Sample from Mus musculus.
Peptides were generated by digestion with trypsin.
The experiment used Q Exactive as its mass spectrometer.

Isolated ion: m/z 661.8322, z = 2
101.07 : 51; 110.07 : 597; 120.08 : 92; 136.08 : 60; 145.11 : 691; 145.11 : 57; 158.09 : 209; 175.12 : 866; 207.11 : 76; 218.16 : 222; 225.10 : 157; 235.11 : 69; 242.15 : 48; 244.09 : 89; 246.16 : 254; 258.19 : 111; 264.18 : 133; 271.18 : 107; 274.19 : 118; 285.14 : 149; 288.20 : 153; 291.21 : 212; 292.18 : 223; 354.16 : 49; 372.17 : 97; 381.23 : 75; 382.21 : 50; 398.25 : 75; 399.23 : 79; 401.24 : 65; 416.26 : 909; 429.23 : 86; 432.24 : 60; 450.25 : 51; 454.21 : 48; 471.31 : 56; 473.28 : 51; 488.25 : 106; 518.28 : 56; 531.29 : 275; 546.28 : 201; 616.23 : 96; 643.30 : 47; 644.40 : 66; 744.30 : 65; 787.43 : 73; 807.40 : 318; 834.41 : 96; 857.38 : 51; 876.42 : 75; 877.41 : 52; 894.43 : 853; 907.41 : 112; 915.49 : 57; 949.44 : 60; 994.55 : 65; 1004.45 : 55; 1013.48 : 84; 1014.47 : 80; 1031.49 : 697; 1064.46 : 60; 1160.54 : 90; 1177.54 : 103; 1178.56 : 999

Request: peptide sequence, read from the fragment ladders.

Charge 2+ and m/z 661.8322 put the neutral mass of the precursor at 1321.650 Da.

With water plus a proton (19.018) as the starting point, the y ladder from the C-terminus reads:
y1 175.12: +156.10 = R
y2 288.20: +113.08 = L/I
y3 416.26: +128.06 = Q
y4 531.29: +115.03 = D
y6 807.40: +276.11 = a gap that fits E + F (order open)
y7 894.43: +87.03 = S
y8 1031.49: +137.06 = H
Remaining mass between the last y ion and MH+: 291.17 = F with the terminal +144.10

b ions read from the N-terminal end; the starting point is a proton (1.007):
b1 292.18: +291.17 = F with the terminal +144.10
b2 429.23: +137.05 = H
b(n) 907.41: +478.18 = a stretch of undetermined residues
Subtracting water and the last b ion from MH+: 397.24 = a stretch of undetermined residues

The steps fix (itraq4)-FHS[276.11 Da]DQLR, where a mass stands for residues that they leave open. Each L may be isoleucine.

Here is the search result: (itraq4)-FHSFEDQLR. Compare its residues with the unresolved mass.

- FE: calculated 276.111, observed 276.11
Whole peptide: calculated 1321.654 Da, measured 1321.650.

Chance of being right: 0.99
Labelled peaks: 101.07 Imm-Q; 110.07 Imm-H; 120.08 Imm-F; 145.11 intact tag; 158.09 y(1)-NH3; 175.12 y(1); 207.11 int(SF-CO); 225.10 int(HS); 235.11 int(SF); 242.15 int(QL); 244.09 int(DQ); 264.18 a(1); 271.18 y(2)-NH3; 288.20 y(2); 292.18 b(1); 354.16 int(HSF-H2O); 372.17 int(HSF); 398.25 y(3)-H2O; 399.23 y(3)-NH3; 401.24 a(2); 416.26 y(3); 429.23 b(2); 454.21 b(6)^2; 531.29 y(4); 643.30 y(5)-NH3; 807.40 y(6); 876.42 y(7)-H2O; 877.41 y(7)-NH3; 894.43 y(7); 907.41 b(6); 1013.48 y(8)-H2O; 1014.47 y(8)-NH3; 1031.49 y(8)